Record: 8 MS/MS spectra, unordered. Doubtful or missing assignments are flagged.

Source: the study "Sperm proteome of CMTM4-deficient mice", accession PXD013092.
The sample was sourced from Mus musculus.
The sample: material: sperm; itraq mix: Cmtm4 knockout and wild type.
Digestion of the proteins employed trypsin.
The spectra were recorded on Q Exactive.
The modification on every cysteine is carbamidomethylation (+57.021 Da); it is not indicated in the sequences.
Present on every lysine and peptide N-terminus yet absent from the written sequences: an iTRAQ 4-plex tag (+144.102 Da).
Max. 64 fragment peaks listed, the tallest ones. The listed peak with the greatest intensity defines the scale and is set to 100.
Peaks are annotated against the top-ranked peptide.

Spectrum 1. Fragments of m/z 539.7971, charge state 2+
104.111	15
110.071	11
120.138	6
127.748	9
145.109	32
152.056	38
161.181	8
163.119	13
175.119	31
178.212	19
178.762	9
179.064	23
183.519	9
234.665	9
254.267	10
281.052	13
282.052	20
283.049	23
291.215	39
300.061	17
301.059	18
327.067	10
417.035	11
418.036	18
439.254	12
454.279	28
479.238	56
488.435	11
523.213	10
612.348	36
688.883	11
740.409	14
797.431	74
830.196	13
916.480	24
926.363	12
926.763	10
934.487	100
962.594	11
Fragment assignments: 291.22 y(1) +K, 454.28 y(2) +Y, 612.35 y(4) +GT, 740.41 y(5) +Q, 797.43 y(6) +G, 439.25 a(3), 110.07 immonium H, 145.11 intact tag
Best match: HGQGTYK
Estimated confidence: probable
Modifications: only the fixed ones | Observed mass: 1077.580 Da | Order not fixed by the main ion series: G4-T5

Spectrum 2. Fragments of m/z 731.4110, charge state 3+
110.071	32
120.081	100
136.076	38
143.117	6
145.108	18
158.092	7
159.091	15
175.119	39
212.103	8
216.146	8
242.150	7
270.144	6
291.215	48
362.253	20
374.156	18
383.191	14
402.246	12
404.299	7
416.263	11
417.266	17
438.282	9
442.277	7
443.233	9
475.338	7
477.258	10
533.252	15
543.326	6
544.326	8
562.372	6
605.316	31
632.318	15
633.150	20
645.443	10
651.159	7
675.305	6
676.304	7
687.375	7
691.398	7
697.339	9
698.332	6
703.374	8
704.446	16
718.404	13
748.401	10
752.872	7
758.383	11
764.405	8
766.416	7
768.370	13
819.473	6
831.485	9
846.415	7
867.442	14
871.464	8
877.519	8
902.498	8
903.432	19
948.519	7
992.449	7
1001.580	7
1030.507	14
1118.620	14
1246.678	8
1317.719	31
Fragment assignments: none
Best match: no reliable match
Observed mass: 2191.211 Da

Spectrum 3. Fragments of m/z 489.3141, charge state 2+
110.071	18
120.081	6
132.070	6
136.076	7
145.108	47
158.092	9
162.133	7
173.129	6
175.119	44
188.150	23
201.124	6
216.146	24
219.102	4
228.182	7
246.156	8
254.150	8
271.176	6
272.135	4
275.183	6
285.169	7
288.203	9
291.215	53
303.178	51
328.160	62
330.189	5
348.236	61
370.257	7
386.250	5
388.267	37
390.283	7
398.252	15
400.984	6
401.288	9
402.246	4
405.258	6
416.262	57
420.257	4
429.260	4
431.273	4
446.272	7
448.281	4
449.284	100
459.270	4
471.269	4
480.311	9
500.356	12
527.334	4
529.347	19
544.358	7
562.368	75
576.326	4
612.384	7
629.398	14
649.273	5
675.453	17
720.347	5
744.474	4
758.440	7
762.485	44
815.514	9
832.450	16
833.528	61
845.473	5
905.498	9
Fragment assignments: 291.22 y(1) +K, 348.24 y(2) +G, 449.28 y(3) +T, 562.37 y(4) +L, 675.45 y(5) +I, 762.49 y(6) +S, 216.15 b(1) +A, 303.18 b(2) +S, 416.26 b(3) +I, 529.35 b(4) +L, 431.27 y(3)-H2O, 544.36 y(4)-H2O, 744.47 y(6)-H2O, 285.17 b(2)-H2O, 398.25 b(3)-H2O, 612.38 b(5)-H2O, 188.15 a(1), 275.18 a(2), 388.27 a(3), 480.31 precursor-H2O(2+), 173.13 internal SI-CO, 201.12 internal SI, 145.11 intact tag
Best match: ASILTGK
Estimated confidence: probable
Modifications: only the fixed ones | Observed mass: 976.614 Da | Order not fixed by the main ion series: none

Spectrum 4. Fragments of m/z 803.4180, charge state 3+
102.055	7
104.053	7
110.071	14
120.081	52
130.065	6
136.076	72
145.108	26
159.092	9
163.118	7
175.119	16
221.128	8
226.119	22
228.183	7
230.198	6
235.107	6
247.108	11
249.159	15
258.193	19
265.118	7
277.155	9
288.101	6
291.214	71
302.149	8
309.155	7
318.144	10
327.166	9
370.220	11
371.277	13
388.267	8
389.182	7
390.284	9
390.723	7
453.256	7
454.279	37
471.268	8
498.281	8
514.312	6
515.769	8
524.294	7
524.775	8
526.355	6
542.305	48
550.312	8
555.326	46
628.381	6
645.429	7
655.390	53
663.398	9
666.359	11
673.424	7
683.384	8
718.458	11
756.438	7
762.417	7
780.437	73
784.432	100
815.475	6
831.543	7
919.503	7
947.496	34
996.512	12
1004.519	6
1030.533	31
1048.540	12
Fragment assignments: none
Best match: none found
Observed mass: 2407.232 Da

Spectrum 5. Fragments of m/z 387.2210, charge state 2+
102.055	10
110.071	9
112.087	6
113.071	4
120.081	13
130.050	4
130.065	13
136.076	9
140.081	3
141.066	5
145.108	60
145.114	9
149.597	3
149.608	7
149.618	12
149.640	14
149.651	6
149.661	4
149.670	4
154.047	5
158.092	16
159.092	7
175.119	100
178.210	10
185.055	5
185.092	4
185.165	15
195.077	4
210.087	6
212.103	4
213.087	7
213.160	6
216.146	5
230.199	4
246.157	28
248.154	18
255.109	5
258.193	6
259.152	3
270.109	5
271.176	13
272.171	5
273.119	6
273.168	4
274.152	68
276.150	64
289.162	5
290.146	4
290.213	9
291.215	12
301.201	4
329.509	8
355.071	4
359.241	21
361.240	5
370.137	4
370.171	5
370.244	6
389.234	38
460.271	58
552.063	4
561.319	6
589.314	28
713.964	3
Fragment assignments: none
Best match: no reliable match
Observed mass: 772.427 Da

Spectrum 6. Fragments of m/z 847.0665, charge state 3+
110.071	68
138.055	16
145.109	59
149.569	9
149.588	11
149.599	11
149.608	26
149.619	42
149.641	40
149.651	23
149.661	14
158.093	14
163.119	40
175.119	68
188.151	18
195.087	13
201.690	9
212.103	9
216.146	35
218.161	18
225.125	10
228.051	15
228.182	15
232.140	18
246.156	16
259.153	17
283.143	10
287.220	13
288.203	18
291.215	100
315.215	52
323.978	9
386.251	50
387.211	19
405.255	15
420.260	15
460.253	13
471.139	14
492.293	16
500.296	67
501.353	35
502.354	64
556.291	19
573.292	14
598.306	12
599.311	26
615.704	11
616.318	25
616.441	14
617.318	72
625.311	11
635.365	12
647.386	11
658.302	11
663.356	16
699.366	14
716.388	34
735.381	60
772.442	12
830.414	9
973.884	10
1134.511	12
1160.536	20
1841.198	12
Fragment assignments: none
Best match: no peptide assigned
Observed mass: 2538.178 Da

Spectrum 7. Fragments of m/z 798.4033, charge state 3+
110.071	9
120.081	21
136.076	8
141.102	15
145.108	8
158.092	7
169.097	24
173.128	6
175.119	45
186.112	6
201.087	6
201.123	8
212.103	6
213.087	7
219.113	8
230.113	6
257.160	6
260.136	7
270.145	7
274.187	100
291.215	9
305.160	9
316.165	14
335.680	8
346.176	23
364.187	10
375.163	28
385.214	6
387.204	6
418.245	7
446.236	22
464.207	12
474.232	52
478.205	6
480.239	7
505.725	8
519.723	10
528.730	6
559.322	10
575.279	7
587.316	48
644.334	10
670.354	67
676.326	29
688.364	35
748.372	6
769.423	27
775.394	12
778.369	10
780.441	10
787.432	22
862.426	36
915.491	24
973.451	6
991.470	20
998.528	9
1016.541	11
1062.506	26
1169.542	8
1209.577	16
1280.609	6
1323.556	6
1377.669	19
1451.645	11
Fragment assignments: none
Best match: unassigned
Observed mass: 2392.188 Da

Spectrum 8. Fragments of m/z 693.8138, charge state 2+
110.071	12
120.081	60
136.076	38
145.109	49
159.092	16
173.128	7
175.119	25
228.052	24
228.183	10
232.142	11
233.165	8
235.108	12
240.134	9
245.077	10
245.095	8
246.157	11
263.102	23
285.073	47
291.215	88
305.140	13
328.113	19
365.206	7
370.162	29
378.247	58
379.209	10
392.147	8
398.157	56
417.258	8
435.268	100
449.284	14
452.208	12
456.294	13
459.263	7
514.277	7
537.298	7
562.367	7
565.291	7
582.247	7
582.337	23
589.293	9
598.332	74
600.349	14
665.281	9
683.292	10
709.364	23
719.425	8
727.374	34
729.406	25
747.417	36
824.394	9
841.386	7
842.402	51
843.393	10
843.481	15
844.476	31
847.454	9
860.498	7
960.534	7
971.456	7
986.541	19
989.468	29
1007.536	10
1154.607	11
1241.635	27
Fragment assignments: none
Best match: unassigned
Observed mass: 1385.613 Da